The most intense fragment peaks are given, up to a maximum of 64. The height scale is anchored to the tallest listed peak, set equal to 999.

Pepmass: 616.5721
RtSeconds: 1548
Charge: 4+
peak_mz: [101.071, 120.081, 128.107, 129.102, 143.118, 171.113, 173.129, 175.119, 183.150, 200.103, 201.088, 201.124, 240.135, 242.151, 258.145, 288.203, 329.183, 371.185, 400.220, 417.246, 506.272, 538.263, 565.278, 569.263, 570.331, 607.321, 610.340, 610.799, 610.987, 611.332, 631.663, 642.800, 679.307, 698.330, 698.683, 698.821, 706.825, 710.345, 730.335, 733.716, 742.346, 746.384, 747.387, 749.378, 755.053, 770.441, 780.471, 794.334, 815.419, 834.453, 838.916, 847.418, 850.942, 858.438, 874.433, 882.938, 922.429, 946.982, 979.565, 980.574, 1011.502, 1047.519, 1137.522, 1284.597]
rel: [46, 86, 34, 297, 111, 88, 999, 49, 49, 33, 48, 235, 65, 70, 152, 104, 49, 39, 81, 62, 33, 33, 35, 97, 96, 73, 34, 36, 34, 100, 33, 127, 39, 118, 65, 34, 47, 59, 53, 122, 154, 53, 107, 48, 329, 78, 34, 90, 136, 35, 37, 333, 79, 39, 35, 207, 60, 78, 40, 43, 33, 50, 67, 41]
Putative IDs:
  SIGLAEKAPIAQFSQKDM[Oxidation]DELR: 50%
  SIGLAEKAPIAQFSQKDM[Oxidation]DEIR: 50%
Measured neutral mass: 2462.259 Da
Assigned peaks (first sequence):
* 101.071 = imm(Q)
* 120.081 = imm(F)
* 143.118 = int. IG-28
* 171.113 = int. IG
* 173.129 = a2
* 175.119 = y1
* 200.103 = int. AQ
* 201.088 = int. AE
* 201.124 = b2
* 240.135 = b3-18
* 242.151 = int. GLA
* 258.145 = b3
* 288.203 = y2
* 329.183 = int. AEK
* 400.220 = y3-17
* 417.246 = y3
* 565.278 = y14^3
* 569.263 = y9^2
* 610.799 = y10-64^2
* 631.663 = y16^3
* 642.800 = y10^2
* 679.307 = y5
* 706.825 = y11^2
* 710.345 = y12-64^2
* 730.335 = y6-64
* 742.346 = y12^2
* 755.053 = y20^3
* 770.441 = b8
* 794.334 = y6
* 815.419 = y14-64^2
* 847.418 = y14^2
* 858.438 = y7-64
* 882.938 = y15^2
* 922.429 = y7
* 946.982 = y16^2
* 980.574 = b10
* 1011.502 = y17^2
* 1137.522 = y9
* 1284.597 = y10

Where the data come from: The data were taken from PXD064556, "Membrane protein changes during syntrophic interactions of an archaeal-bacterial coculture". The study covers Nitratidesulfovibrio vulgaris str. Hildenborough and Methanococcus maripaludis S2. The sample: treatment: monoculture; material: whole cells; medium: CCMA medium, anaerobic, 37 °C; time: stationary phase. Protease for the digest: trypsin. Peptides were fragmented with HCD and the spectra were recorded on Orbitrap Exploris 480.